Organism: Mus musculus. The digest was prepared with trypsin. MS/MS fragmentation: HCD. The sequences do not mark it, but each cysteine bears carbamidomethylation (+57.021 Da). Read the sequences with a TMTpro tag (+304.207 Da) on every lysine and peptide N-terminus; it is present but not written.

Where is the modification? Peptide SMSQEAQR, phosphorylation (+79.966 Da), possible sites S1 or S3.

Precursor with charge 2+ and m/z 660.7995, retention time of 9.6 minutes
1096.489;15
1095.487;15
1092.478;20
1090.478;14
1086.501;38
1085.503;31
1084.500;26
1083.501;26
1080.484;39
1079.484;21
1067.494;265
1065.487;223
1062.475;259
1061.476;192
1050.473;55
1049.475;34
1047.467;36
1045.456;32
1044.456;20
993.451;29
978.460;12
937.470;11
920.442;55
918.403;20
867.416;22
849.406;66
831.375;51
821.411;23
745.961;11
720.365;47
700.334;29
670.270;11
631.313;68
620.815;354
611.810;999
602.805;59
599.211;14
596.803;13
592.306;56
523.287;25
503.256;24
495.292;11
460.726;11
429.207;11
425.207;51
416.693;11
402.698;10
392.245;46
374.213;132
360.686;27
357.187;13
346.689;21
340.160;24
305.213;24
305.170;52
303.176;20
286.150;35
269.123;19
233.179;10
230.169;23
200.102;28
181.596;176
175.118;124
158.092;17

S3 accounts for b1 at 392.245 and b2 at 523.287, which S1 cannot do. Site: S3. Peptide: SMS(ph)QEAQR.

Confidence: confident, 99%
Peak labels: 611.810 parent-H3PO4²⁺ | 374.213 y3 | 175.118 y1 | 631.313 y5 | 849.406 b5-H3PO4 | 592.306 b3-H3PO4 | 920.442 b6-H3PO4 | 831.375 y7-H3PO4 | 720.365 b4-H3PO4 | 392.245 b1 | 286.150 y2-NH3 | 700.334 y6-H3PO4 | 200.102 AQ internal | 523.287 b2 | 305.213 intact tag | 503.256 y4 | 303.176 y2 | 158.092 y1-NH3 | 357.187 y3-NH3 | 495.292 a2